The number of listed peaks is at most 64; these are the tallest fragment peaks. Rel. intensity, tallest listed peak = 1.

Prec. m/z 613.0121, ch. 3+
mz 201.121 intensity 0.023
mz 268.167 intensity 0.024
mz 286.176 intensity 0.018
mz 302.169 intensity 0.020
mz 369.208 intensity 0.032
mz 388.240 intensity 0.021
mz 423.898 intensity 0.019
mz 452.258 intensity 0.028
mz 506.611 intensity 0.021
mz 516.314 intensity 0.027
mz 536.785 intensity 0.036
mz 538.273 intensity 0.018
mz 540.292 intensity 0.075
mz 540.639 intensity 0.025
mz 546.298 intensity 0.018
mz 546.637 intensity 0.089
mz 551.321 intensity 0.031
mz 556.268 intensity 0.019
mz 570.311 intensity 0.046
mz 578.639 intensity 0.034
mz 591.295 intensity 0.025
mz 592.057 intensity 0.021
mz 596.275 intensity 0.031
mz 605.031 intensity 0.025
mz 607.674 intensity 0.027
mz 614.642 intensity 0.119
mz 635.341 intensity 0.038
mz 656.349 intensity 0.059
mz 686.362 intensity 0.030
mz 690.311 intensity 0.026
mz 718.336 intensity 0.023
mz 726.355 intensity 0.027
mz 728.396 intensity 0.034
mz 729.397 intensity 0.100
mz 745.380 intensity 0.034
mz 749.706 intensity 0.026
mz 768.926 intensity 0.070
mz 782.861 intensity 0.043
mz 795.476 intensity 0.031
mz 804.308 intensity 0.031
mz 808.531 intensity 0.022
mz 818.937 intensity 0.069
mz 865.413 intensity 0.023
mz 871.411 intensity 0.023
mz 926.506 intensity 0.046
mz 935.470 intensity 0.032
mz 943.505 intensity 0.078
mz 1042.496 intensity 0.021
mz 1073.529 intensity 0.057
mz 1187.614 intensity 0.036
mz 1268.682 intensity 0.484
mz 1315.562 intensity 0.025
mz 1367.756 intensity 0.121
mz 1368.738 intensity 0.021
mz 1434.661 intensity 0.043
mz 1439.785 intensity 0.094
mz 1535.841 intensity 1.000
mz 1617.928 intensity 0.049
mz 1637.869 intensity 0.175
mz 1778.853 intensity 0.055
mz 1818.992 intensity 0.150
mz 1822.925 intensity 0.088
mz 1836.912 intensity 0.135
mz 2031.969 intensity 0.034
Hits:
* SLTPAVPVESKPDKPSGK | 0.90
PTMs: none
Molecular formula: C81H137N21O27
Mass error: +8.3 ppm
Intensity explained: 47%
Cleavages seen: 8 of 17
Source protein: Calpastatin (CAST, P20810)
Residues: 133-150
Organism: Homo sapiens
Stretches of unproven order: S1-L2, P4-A5, P7-V8, S10-K11, P12-D13, K14-K18
Peak labels:
201.121: b2
268.167: internal PAV
302.169: b3
452.258: b5-H2O
516.314: y5
536.785: y10++
546.298: b11-H2O++
551.321: b6-H2O
728.396: y7
818.937: y16++
926.506: y9-NH3
943.505: y9
1268.682: y12
1367.756: y13
1535.841: y15

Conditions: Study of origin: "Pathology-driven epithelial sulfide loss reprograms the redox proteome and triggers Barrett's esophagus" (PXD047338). Derived from Homo sapiens. The sample: material: esophageal biopsy. Enzymatic digestion was performed using trypsin. Instrument of acquisition: timsTOF Pro 2.